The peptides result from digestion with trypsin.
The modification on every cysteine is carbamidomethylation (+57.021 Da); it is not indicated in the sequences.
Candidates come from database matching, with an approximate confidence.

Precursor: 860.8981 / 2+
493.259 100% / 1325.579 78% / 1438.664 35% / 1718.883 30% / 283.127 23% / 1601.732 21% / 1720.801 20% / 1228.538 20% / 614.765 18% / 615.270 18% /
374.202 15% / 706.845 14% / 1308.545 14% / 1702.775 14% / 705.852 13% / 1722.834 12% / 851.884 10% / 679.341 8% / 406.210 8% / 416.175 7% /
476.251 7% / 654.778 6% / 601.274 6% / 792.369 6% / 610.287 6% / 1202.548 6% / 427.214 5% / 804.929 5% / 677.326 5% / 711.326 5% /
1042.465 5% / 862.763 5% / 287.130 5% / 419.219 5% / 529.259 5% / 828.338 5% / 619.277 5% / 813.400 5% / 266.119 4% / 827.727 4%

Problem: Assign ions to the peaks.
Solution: y2 283.13; b3 287.13; internal PIY 374.20; b4 416.18; y4 493.26; b5 529.26; b10++ 614.77; b10++ M+1 615.27; b11-NH3++ 654.78; y5 679.34; b12-NH3++ 711.33; b13-H2O++ 792.37; p-H2O++ 851.88; b9 1042.47; b10 1228.54; b11-NH3 1308.55; b11 1325.58; b12 1438.66; b13 1601.73

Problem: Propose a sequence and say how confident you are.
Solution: SAQELFHDNWPIYT, very strong

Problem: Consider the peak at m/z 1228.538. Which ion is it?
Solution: m/z 1228.538 corresponds to b10, i.e. the first 10 residues (SAQELFHDNW), charge 1+.

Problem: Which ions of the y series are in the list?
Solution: y2, y4 and y5.